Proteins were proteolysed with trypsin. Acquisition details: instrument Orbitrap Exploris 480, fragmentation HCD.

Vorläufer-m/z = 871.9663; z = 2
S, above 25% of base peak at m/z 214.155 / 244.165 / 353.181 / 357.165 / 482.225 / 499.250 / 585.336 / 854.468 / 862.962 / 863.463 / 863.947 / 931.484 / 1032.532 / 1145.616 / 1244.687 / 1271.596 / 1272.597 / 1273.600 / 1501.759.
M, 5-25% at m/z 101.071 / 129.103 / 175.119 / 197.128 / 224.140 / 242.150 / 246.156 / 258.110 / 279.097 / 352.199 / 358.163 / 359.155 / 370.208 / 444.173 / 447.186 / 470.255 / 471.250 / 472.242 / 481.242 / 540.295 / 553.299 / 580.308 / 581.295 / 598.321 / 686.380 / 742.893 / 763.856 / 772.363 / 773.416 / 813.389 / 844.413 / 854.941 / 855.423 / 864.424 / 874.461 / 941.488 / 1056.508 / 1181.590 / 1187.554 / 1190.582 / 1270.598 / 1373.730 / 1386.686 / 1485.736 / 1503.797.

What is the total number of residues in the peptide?
Length: 16 residues.

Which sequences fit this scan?
1. QIQEVLTGTSTPEIAR (confident, 99%)

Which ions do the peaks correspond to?
101.071 -> a1 | 175.119 -> y1 | 214.155 -> a2 | 224.140 -> b2-H2O | 242.150 -> b2 | 246.156 -> y2 | 258.110 -> internal QE | 352.199 -> b3-H2O | 353.181 -> b3-NH3 | 370.208 -> b3 | 481.242 -> b4-H2O | 482.225 -> b4-NH3 | 499.250 -> b4 | 580.308 -> b5-H2O | 581.295 -> b5-NH3 | 585.336 -> y5 | 598.321 -> b5 | 686.380 -> y6 | 773.416 -> y7 | 862.962 -> prec-H2O²⁺ | 863.463 -> prec-NH3²⁺ | 874.461 -> y8 | 931.484 -> y9 | 1032.532 -> y10 | 1145.616 -> y11 | 1244.687 -> y12 | 1373.730 -> y13

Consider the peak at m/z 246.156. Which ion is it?
Identity of m/z 246.156: y2 - the last 2 residues (AR), charge 1+.

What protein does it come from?
DUF4974 domain-containing protein (DWX27_19605, A0A412P0V6, Bacteroides intestinalis), residues 13 to 28; it is shared, with other genes numbering 1.

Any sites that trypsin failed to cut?
Zero.

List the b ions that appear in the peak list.
b2, b3, b4 and b5.